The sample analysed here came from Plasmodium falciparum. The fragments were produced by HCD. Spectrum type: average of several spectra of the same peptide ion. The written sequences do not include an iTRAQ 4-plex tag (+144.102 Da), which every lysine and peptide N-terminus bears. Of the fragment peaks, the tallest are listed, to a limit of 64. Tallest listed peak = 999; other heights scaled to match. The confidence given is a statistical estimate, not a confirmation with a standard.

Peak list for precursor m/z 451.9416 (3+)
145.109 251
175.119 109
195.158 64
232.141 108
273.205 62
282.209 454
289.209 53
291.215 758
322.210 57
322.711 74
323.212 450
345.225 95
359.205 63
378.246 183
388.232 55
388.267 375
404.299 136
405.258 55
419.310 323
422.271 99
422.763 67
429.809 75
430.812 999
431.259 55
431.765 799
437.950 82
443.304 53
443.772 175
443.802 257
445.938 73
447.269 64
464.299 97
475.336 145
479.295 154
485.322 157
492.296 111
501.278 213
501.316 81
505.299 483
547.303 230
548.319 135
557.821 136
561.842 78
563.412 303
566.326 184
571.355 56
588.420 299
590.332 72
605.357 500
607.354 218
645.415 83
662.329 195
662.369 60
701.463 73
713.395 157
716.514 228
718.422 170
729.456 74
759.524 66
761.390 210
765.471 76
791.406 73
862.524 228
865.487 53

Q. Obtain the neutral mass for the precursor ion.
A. Computed: 1352.803 Da. Method: (m/z − 1.00728) × 3.

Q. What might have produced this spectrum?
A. SIFPSDKK, 99%

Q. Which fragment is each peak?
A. 431.765 [y5++]; 291.215 [y1]; 505.299 [y6++]; 282.209 [y2++]; 563.412 [y2]; 145.109 [intact tag]; 862.524 [y5]; 492.296 [b3]; 232.141 [b1]; 464.299 [a3]; 345.225 [b2]; 561.842 [y7++]; 765.471 [y4]; 445.938 [p-H2O+++]; 791.406 [b6]; 422.763 [y5-H2O++]; 273.205 [y1-H2O]